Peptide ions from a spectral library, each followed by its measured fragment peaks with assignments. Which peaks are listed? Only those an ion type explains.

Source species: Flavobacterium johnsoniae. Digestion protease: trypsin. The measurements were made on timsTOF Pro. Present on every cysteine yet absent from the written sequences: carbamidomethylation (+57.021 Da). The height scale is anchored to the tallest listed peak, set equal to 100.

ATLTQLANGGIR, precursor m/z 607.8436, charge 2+
(242.149 5) int. QL
(268.164 15) b3-H2O
(387.223 10) b4
(515.280 6) b5
(516.282 22) y5
(521.805 8) y10++
(563.318 5) y11-H2O++
(587.325 100) y6
(628.364 5) b6
(683.372 10) y7-NH3
(699.394 4) b7
(700.410 92) y7
(811.452 5) y8-NH3
(828.468 70) y8
(853.443 6) b9-NH3
(911.501 7) y9-H2O
(929.518 71) y9
(1042.601 8) y10
(1214.683 14) prec
Estimated probability: 99%